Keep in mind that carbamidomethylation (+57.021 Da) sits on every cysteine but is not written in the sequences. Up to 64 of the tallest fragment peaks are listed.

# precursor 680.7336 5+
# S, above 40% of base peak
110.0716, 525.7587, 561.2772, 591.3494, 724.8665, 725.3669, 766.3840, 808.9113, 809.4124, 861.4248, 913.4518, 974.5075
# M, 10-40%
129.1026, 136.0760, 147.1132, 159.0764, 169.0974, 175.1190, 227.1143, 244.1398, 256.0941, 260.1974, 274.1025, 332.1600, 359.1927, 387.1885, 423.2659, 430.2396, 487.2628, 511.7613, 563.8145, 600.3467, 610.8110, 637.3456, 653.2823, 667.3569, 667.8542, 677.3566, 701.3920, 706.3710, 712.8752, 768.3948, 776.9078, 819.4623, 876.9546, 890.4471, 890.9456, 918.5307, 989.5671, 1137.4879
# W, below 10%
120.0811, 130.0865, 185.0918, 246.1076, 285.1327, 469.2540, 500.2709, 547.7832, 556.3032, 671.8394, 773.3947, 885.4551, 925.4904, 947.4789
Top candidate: TGSPAPSADHVQEASDPSLQALESHQDDILKR, probability 0.90
Formula: C142H227N43O54; Calculated mass: 3398.6339 Da; Precursor mass error: -0.7 ppm; Bond coverage: 9 of 31; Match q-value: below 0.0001; Protein's organism: Bos taurus; Precursor neutral mass: 3398.632 Da; Order not fixed by the main ion series: T1-G2, P4-D16, S18-L19, L22-E23, S24-K31
Peaks accounted for: 175.1190 = y1 +R; 556.3032 = y9 2+; 677.3566 = y11 2+ +LE; 712.8752 = y12 2+ +A; 776.9078 = y13 2+ +Q; 876.9546 = y15 2+ +SL; 925.4904 = y16 2+ +P; 159.0764 = b2 +TG; 246.1076 = b3 +S; 547.7832 = y9-NH3 2+; 768.3948 = y13-NH3 2+; 110.0716 = Imm-H
Apparently also in the isolation window: SRPQPAEFHAVLDPAYIK (3+), giving 147.1132 = y1; 244.1398 = b2; 260.1974 = y2; 469.2540 = b4; 591.3494 = y5; 706.3710 = y6; 766.3840 = b7; 819.4623 = y7; 913.4518 = b8; 918.5307 = y8; 989.5671 = y9

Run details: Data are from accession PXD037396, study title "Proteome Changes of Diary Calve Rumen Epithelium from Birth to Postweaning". Organism: Bos taurus. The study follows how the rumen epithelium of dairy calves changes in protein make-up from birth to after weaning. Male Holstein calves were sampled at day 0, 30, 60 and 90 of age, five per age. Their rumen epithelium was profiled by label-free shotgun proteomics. The sample: strain: Holstein; material: rumen epithelium. The digestion used trypsin. Mass spectrometer: Q Exactive HF. Fragmentation method: HCD.